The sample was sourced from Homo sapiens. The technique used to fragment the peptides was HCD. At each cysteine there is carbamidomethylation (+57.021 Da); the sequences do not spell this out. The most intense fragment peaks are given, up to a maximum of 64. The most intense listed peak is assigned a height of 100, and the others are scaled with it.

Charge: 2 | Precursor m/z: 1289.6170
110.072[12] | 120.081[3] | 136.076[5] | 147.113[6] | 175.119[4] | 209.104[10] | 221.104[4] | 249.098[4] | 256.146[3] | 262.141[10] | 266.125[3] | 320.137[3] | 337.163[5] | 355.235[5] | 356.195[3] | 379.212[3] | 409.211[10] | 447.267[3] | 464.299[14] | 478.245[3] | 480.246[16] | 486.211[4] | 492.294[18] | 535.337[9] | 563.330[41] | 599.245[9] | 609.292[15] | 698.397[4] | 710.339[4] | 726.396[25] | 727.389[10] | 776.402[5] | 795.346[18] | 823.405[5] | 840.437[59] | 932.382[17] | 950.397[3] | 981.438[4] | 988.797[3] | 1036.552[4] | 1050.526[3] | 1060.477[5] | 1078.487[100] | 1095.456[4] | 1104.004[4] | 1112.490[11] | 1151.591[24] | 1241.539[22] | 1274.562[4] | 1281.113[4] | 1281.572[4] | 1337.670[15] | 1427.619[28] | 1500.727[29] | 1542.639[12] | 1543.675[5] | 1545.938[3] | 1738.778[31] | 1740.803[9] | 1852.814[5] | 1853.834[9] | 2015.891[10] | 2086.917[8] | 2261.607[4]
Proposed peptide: LLQHAYNPVDWYPWGQ(deam)EAFDK
Posterior probability: 99%
Formula: C123H164N28O34 | Monoisotopic mass: 2577.1965 Da | Error: +8.9 ppm | Organism: Homo sapiens | Measured neutral mass: 2577.219 Da
Peak identities: 110.07 -> H immonium | 120.08 -> F immonium | 136.08 -> Y immonium | 147.11 -> y1 | 209.10 -> internal HA | 262.14 -> y2 | 266.13 -> internal QH | 337.16 -> internal QHA | 355.24 -> b3 | 379.21 -> internal LQH | 409.21 -> y3 | 464.30 -> a4 | 480.25 -> y4 | 486.21 -> internal HAYN | 492.29 -> b4 | 535.34 -> a5 | 563.33 -> b5 | 599.25 -> internal PWGQ(deam)E | 609.29 -> y5 | 698.40 -> a6 | 726.40 -> b6 | 795.35 -> y7 | 823.41 -> b7-NH3 | 840.44 -> b7 | 981.44 -> y8 | 1036.55 -> b9 | 1060.48 -> y9-H2O | 1078.49 -> y9 | 1112.49 -> y18++ | 1151.59 -> b10 | 1241.54 -> y10 | 1281.11 -> precursor-NH3++ | 1337.67 -> b11 | 1427.62 -> y11 | 1500.73 -> b12 | 1542.64 -> y12 | 1738.78 -> y14 | 1852.81 -> y15 | 2015.89 -> y16 | 2086.92 -> y17